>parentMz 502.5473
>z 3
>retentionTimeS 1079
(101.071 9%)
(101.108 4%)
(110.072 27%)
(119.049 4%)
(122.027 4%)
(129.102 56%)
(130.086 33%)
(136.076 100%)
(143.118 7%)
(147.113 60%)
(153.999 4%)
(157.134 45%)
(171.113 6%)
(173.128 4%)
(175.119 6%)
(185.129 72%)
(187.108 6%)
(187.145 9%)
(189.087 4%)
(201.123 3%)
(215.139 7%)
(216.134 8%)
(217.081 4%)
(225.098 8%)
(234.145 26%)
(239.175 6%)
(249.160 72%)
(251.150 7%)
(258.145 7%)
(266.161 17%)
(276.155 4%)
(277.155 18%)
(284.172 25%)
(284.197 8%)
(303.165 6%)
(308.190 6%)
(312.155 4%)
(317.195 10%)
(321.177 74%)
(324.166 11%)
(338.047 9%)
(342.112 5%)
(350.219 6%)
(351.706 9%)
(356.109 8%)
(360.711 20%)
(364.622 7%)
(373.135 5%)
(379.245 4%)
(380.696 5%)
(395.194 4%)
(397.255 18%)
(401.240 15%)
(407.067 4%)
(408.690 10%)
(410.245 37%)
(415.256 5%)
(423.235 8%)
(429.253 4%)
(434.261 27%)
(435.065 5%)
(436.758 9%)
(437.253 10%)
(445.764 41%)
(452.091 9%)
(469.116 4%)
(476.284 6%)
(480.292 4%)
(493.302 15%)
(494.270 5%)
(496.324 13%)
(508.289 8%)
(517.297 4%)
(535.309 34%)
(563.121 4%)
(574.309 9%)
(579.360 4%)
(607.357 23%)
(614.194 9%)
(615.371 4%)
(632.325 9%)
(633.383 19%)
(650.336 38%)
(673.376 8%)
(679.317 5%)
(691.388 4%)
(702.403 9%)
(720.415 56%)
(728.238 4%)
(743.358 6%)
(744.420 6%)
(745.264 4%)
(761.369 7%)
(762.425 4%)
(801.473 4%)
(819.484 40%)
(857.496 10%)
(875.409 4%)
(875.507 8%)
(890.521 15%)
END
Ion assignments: 147.113 is y1+ +K, 234.145 is y2+ +S, 321.177 is y3+ +S, 434.261 is y4+ +I, 535.309 is y5+ +T, 650.336 is y6+ +D, 277.155 is b2+ +YI, 614.194 is b4+ +C[Cysteinyl]D, 728.238 is b5+ +N, 129.102 is y1-H2O+, 130.086 is y1-NH3+, 216.134 is y2-H2O+, 303.165 is y3-H2O+, 517.297 is y5-H2O+, 632.325 is y6-H2O+, 761.369 is y7-NH3+, 380.696 is y7-H2O++, 875.409 is y8-NH3+, 249.160 is a2+, 452.091 is C[Cysteinyl]DN internal, 101.071 is Q immonium, 101.108 is K immonium, 136.076 is Y immonium
Rank 1: YIC[Cysteinyl]DNQDTISSK (very likely, 85%)
Modified residues: cysteinylation on C3
Molecular formula: C60H96N16O25S2
Theoretical neutral mass: 1504.6174 Da
Intensity explained: 42%
Bonds covered: 9 of 11
Protein match: Albumin (ALB, P02769)
Residues: 286-297
Species: Bos taurus
Neutral mass: 1504.620 Da
Residues whose order the peaks leave open: Y1-I2, C3-D4

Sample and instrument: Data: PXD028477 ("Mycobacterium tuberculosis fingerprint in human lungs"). The study covers Homo sapiens and Mycobacterium tuberculosis H37Rv. Sample details: material: exhaled breath condensate; extract: total protein, trypsin digest. Peptides were produced with trypsin as the protease. The instrument in this experiment was Q Exactive HF-X.